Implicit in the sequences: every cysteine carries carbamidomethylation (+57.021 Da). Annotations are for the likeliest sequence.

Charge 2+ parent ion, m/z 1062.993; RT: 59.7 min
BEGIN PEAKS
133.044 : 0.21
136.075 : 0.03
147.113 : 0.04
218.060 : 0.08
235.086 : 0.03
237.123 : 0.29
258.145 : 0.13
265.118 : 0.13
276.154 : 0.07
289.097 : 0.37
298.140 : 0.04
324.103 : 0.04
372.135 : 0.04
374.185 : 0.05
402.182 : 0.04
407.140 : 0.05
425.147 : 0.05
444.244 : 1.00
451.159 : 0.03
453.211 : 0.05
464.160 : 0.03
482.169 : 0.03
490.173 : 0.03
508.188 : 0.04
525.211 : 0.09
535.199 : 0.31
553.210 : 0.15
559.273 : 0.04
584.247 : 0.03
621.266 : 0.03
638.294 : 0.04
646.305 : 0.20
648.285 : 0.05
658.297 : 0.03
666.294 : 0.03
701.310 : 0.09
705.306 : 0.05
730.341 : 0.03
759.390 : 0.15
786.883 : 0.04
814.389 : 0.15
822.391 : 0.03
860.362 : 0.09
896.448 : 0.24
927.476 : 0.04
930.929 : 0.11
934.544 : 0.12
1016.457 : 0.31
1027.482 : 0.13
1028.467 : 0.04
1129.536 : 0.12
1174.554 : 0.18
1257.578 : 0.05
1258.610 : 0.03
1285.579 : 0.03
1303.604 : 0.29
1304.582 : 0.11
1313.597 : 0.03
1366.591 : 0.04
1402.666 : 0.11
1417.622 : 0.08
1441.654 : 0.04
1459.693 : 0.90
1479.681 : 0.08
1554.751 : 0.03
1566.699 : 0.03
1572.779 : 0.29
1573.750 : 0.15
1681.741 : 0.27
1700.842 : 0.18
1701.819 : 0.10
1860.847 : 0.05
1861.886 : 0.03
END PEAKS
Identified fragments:
147.113  y1+
276.154  y2+
444.244  y4+
559.273  y5+
646.305  y6+
759.390  y7+
896.448  y8+
1027.482  y9+
1174.554  y10+
1303.604  y11+
1402.666  y12+
1459.693  y13+
730.341  y13++
1572.779  y14+
786.883  y14++
1700.842  y16+
1860.847  y17+
930.929  y17++
265.118  b2+
425.147  b3+
482.169  b4+
553.210  b5+
666.294  b6+
822.391  b8+
1366.591  b12+
1479.681  b13+
1566.699  b14+
1681.741  b15+
258.145  y2-H2O+
1285.579  y11-H2O+
1441.654  y13-H2O+
1554.751  y14-H2O+
407.140  b3-H2O+
464.160  b4-H2O+
535.199  b5-H2O+
648.285  b6-H2O+
705.306  b7-H2O+
237.123  a2+
525.211  a5+
638.294  a6+
218.060  internal CG
289.097  internal CGA
298.140  internal PAE
324.103  internal YC
402.182  internal CGAI
453.211  internal HISD
133.044  imm C(cam)
136.075  imm Y
Hits:
  TYCGAIGVEFMHISDPAEK (prob. 99%)
PTMs: only the fixed ones; Elemental formula: C93H141N23O30S2; Calculated mass: 2123.9656 Da; From protein: 2-oxoglutarate dehydrogenase E1 component (sucA, Q57AX5); Residues: 205-223; Precursor neutral mass: 2123.971 Da

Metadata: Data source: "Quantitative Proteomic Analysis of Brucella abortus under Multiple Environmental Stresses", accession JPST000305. The analysed material came from Brucella abortus. Sample details: strain: 104-M; material: cells. Proteolysis: trypsin. What were the spectra measured on? Q Exactive.